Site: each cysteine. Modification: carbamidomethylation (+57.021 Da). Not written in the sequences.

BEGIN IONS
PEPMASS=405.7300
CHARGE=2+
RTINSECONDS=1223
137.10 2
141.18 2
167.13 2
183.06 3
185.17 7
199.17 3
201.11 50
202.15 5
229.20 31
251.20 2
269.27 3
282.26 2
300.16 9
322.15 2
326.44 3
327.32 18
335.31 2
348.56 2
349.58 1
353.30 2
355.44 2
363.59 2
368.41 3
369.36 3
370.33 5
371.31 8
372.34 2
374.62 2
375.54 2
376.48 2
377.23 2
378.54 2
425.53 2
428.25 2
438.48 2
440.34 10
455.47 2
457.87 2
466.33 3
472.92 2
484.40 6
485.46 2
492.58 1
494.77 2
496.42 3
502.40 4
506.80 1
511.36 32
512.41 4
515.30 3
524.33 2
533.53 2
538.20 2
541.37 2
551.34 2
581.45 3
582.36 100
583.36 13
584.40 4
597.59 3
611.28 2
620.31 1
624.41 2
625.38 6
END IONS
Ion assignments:
y3: 327.32
y4: 440.34
y5: 511.36
y6: 582.36
b2: 229.20
b3: 300.16
b4: 371.31
b5: 484.40
b3-H2O: 282.26
b4-H2O: 353.30
b5-H2O: 466.33
a2: 201.11
b4 M+1: 372.34
b5 M+1: 485.46
y5 M+1: 512.41
y6 M+1: 583.36
Leading candidate: DLAALGDK[Label:13C(6)15N(2)]
Estimated probability: 99%
Calculated monoisotopic mass: 809.4374 Da
Mass error: +9.9 ppm
Backbone bonds with an ion: 4 of 7
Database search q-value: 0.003
Protein: Spectrin alpha chain, non-erythrocytic 1 (Sptan1, P16546)
Location: 1281-1288
Protein's organism: Mus musculus
Measured neutral mass: 809.445 Da

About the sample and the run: The sample material stems from Mus musculus. The peptides come from proteins digested with trypsin. MS instrument: LTQ Orbitrap Velos | fragmentation: CID. MS2 resolution: low (0.5 m/z tolerance).